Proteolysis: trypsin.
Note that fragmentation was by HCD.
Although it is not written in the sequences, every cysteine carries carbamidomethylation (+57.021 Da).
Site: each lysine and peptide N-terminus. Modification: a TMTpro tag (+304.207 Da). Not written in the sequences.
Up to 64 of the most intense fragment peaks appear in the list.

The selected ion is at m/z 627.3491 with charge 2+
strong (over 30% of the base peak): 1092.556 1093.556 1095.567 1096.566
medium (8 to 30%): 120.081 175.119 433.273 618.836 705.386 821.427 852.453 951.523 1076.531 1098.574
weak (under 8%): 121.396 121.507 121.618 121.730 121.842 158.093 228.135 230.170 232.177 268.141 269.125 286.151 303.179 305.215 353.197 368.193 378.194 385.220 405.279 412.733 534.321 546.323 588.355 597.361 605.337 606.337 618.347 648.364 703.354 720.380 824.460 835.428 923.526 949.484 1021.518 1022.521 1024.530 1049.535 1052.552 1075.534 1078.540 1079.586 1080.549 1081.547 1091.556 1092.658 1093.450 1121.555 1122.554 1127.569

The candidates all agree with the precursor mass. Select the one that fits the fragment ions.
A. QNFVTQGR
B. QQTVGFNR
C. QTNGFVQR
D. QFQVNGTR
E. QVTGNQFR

Result: C, QTNGFVQR.

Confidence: secure, 99%
Ion assignments: y1 = 175.119; b5 = 852.453; b6 = 951.523; b1 = 433.273; y7 = 821.427; b4 = 705.386; parent-NH3++ = 618.836; imm F = 120.081; y2-NH3 = 286.151; b7 = 1079.586; y5 = 606.337; a5 = 824.460; b3 = 648.364; y6 = 720.380; y1-NH3 = 158.093; y2 = 303.179; b2 = 534.321; parent-H2O++ = 618.347; tag ion = 305.215; y6-NH3 = 703.354; a1 = 405.279; a6 = 923.526; y3-NH3 = 385.220; b5-NH3 = 835.428